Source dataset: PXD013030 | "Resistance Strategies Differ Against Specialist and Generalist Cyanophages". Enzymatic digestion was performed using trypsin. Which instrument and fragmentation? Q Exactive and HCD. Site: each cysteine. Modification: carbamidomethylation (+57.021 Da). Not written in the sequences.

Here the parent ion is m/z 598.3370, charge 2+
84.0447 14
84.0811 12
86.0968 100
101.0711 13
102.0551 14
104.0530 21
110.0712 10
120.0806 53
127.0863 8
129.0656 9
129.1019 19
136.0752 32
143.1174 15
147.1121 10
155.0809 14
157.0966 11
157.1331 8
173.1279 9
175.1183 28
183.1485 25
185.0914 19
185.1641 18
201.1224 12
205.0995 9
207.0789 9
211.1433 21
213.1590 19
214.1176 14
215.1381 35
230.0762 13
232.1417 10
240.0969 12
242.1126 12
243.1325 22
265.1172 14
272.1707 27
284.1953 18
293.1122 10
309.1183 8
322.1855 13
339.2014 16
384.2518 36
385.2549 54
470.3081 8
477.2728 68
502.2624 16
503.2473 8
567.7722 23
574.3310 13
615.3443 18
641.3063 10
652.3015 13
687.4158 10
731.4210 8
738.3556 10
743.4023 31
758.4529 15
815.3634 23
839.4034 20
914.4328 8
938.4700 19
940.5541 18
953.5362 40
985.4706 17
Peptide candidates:
1) IEPLQLTEPR | 99%
Chemical formula: C53H90N14O17; Precursor error: -1.2 ppm; Measured neutral mass: 1194.659 Da; Order taken from the database: I1-E2, P3-L4, T7-E8
Peaks accounted for:
ion	m/z
y1	175.1183
y2	272.1707
y4	502.2624
y5	615.3443
y6	743.4023
y8	953.5362
y8^2	477.2728
b2	243.1325
a2	215.1381
PLQ internal	339.2014
immonium E-H2O	84.0447
immonium L/I	86.0968
immonium Q	101.0711
immonium E	102.0551